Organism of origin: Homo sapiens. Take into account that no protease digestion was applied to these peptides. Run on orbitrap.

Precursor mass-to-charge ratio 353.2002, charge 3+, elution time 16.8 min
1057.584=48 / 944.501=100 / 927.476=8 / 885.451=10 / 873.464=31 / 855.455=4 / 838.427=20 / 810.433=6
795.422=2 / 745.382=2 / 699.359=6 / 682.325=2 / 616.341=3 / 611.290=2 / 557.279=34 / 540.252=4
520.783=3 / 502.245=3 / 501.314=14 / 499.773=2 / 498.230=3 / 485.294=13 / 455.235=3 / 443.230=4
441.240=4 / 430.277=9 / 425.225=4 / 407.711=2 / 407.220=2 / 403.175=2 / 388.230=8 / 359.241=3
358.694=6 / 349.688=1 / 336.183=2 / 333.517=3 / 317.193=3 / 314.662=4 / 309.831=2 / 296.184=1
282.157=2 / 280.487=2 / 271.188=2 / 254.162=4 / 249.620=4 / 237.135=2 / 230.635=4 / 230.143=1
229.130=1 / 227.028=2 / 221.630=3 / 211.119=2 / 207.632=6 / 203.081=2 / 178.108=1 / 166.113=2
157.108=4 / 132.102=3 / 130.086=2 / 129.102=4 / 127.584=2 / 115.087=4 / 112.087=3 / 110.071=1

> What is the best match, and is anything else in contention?
RREDAARAI, 99%

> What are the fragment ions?
112.087 -> imm(R-NH3); 132.102 -> y1; 157.108 -> b2^2+; 221.630 -> b3^2+; 296.184 -> b2-NH3; 314.662 -> b5^2+; 359.241 -> y3; 425.225 -> b3-NH3; 430.277 -> y4; 455.235 -> b8-NH3^2+; 501.314 -> y5; 540.252 -> b4-NH3; 557.279 -> b4; 611.290 -> b5-NH3; 616.341 -> y6; 682.325 -> b6-NH3; 699.359 -> b6; 745.382 -> y7; 838.427 -> b7-NH3; 855.455 -> b7; 1057.584 -> precursor

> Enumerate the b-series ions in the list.
b2, b3, b4, b5, b6 and b7.